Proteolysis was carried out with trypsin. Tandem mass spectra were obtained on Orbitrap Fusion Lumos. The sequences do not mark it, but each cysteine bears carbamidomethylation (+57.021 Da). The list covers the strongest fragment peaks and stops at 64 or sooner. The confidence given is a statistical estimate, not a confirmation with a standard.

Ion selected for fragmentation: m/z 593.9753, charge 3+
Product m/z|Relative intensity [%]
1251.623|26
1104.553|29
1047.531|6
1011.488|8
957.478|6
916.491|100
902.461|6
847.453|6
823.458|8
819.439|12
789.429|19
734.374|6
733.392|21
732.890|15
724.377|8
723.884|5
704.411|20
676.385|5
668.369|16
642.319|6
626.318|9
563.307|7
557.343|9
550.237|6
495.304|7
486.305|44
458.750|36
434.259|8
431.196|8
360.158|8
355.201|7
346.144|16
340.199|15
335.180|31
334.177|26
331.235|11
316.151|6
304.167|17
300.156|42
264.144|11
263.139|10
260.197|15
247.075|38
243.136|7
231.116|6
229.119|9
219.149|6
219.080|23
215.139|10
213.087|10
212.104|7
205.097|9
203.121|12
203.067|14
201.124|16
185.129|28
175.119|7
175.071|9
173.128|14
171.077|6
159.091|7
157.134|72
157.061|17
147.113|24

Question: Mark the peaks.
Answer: 147.113 is y1; 175.071 is a2; 203.067 is b2; 260.197 is y2; 316.151 is b3; 434.259 is y4; 563.307 is y5; 668.369 is y11²⁺; 676.385 is y6; 723.884 is y12-H2O²⁺; 724.377 is y12-NH3²⁺; 732.890 is y12²⁺; 733.392 is y12²⁺ M+1; 789.429 is y13²⁺; 823.458 is y7; 957.478 is b8

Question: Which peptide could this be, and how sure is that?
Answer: SDLEQRVEFLESSLK (prob. 99%)

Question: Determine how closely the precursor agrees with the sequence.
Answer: The calculated value is m/z 593.9756, and the resulting error is -0.5 ppm.

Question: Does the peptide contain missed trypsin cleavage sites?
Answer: The missed-cleavage count is 1, with no cut after R6.

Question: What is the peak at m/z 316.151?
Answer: The peak at m/z 316.151 is assigned to b3, which represents the first 3 residues (SDL), charge 1+.

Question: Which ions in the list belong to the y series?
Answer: y1, y2, y4, y5, y6, y7, y11, y12 and y13.